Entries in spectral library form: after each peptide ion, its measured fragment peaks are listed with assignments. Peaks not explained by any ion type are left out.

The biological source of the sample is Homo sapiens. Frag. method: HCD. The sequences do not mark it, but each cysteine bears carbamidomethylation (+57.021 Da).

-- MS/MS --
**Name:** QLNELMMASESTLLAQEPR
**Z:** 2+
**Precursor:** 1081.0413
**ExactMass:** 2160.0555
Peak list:
{"mz": 175.1196, "i": 5} = y1
{"mz": 214.1560, "i": 8} = a2
{"mz": 225.1245, "i": 4} = b2-NH3
{"mz": 242.1518, "i": 6} = b2
{"mz": 244.0942, "i": 23} = NE internal
{"mz": 272.1736, "i": 49} = y2
{"mz": 338.1844, "i": 4} = b3-H2O
{"mz": 339.1694, "i": 19} = b3-NH3
{"mz": 356.1941, "i": 10} = b3
{"mz": 357.1785, "i": 27} = LNE internal
{"mz": 401.2167, "i": 10} = y3
{"mz": 467.2255, "i": 10} = b4-H2O
{"mz": 468.2121, "i": 34} = b4-NH3
{"mz": 485.2381, "i": 23} = b4
{"mz": 488.2182, "i": 4} = NELM internal
{"mz": 529.2752, "i": 24} = y4
{"mz": 570.3301, "i": 6} = a5
{"mz": 580.3167, "i": 6} = b5-H2O
{"mz": 581.2952, "i": 49} = b5-NH3
{"mz": 598.3256, "i": 19} = b5
{"mz": 600.3141, "i": 67} = y5
{"mz": 712.3335, "i": 36} = b6-NH3
{"mz": 713.4001, "i": 30} = y6
{"mz": 729.3602, "i": 17} = b6
{"mz": 826.4854, "i": 16} = y7
{"mz": 843.3841, "i": 6} = b7-NH3
{"mz": 914.4212, "i": 6} = b8-NH3
{"mz": 927.5248, "i": 20} = y8
{"mz": 1014.5679, "i": 47} = y9
{"mz": 1072.0342, "i": 56} = prec-H2O++
{"mz": 1143.6084, "i": 28} = y10
{"mz": 1230.6383, "i": 100} = y11
{"mz": 1301.6764, "i": 98} = y12
{"mz": 1432.7183, "i": 96} = y13
{"mz": 1563.7587, "i": 76} = y14
{"mz": 1676.8550, "i": 22} = y15
{"mz": 1919.9290, "i": 8} = y17
Match confidence: almost certain, 99%

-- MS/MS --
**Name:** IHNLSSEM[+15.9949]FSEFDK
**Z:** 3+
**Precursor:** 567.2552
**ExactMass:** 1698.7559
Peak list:
{"mz": 110.0714, "i": 31} = Imm-H
{"mz": 120.0804, "i": 77} = Imm-F
{"mz": 129.1021, "i": 30} = y1-H2O
{"mz": 130.0861, "i": 26} = y1-NH3
{"mz": 147.1121, "i": 26} = y1
{"mz": 189.0864, "i": 6} = SE-CO internal
{"mz": 199.0703, "i": 10} = SE-H2O internal
{"mz": 200.1384, "i": 13} = NL-CO internal
{"mz": 217.0808, "i": 23} = SE internal
{"mz": 223.1552, "i": 7} = a2
{"mz": 228.1318, "i": 8} = NL internal
{"mz": 251.1491, "i": 100} = b2
{"mz": 252.1080, "i": 13} = HN internal
{"mz": 259.0741, "i": 11} = EM[+15.9949]-H2O internal
{"mz": 262.1386, "i": 49} = y2
{"mz": 263.1014, "i": 8} = FD internal
{"mz": 277.0837, "i": 15} = EM[+15.9949] internal
{"mz": 347.1833, "i": 12} = b3-H2O
{"mz": 365.1901, "i": 74} = b3
{"mz": 409.2057, "i": 75} = y3
{"mz": 478.2744, "i": 45} = b4
{"mz": 520.2335, "i": 16} = y4-H2O
{"mz": 538.2488, "i": 26} = y4
{"mz": 547.2928, "i": 12} = b5-H2O
{"mz": 565.3091, "i": 12} = b5
{"mz": 625.2794, "i": 95} = y5
{"mz": 634.3259, "i": 15} = b6-H2O
{"mz": 763.3625, "i": 21} = b7-H2O
{"mz": 772.3463, "i": 96} = y6
{"mz": 781.3810, "i": 12} = b7
{"mz": 855.3783, "i": 14} = y7-CH4SO
{"mz": 919.3766, "i": 11} = y7
{"mz": 1158.4873, "i": 9} = y10-CH4SO
Match confidence: almost certain, 99%

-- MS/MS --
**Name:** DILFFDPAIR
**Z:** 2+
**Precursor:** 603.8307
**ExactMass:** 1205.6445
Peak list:
{"mz": 120.0811, "i": 8} = Imm-F
{"mz": 175.1191, "i": 5} = y1
{"mz": 201.1236, "i": 73} = a2
{"mz": 229.1185, "i": 67} = b2
{"mz": 233.1649, "i": 21} = LF-CO internal
{"mz": 261.1599, "i": 13} = LF internal
{"mz": 263.1025, "i": 1} = FD internal
{"mz": 267.1487, "i": 2} = FF-CO internal
{"mz": 295.1437, "i": 1} = FF internal
{"mz": 324.1925, "i": 2} = b3-H2O
{"mz": 342.2025, "i": 35} = b3
{"mz": 410.1729, "i": 3} = FFD internal
{"mz": 439.2688, "i": 2} = y4-NH3
{"mz": 456.2932, "i": 100} = y4
{"mz": 461.2771, "i": 2} = a4
{"mz": 489.2714, "i": 4} = b4
{"mz": 523.2569, "i": 2} = LFFD internal
{"mz": 571.3203, "i": 18} = y5
{"mz": 718.3889, "i": 57} = y6
{"mz": 865.4572, "i": 49} = y7
{"mz": 978.5405, "i": 18} = y8
Match confidence: almost certain, 99%